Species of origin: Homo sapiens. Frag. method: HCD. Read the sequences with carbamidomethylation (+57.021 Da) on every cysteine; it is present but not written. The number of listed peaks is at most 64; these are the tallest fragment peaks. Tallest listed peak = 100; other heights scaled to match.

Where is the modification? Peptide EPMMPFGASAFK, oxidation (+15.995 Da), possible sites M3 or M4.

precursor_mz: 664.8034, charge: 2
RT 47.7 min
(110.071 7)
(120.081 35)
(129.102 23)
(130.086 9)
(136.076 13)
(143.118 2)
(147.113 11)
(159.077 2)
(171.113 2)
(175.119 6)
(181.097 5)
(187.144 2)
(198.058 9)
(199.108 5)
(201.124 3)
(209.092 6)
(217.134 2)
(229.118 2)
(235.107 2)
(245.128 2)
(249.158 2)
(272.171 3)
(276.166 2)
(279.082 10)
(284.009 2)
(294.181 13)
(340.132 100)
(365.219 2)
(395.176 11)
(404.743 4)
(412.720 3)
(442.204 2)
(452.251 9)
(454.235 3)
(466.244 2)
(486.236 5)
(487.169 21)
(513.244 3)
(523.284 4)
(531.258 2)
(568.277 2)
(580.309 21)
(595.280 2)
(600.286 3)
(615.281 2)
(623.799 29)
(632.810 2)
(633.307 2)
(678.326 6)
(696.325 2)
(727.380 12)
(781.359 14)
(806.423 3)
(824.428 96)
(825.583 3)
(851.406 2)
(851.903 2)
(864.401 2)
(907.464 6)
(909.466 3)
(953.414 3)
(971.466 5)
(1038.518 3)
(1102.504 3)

Ion evidence (y9^2+ at 486.236 and y9 at 971.466) fits M4, not M3. The modification is located at M4, i.e. EPMM[+15.9949]PFGASAFK.

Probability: 0.99
Ions assigned: 120.081 (F immonium), 129.102 (y1-H2O), 130.086 (y1-NH3), 147.113 (y1), 159.077 (internal AS), 199.108 (a2), 209.092 (b2-H2O), 217.134 (internal PF-CO), 245.128 (internal PF), 279.082 (internal MM[+15.9949]), 294.181 (y2), 340.132 (b3-H2O), 365.219 (y3), 412.720 (y8^2+), 452.251 (y4), 454.235 (y9-CH4SO^2+), 486.236 (y9^2+), 487.169 (b4-H2O), 523.284 (y5), 531.258 (internal PFGASA), 580.309 (y6), 600.286 (y11^2+), 632.810 (precursor-CH4SO^2+), 633.307 (precursor-CH4SO^2+ isotope), 727.380 (y7), 806.423 (y8-H2O), 824.428 (y8), 907.464 (y9-CH4SO), 971.466 (y9), 1102.504 (y10)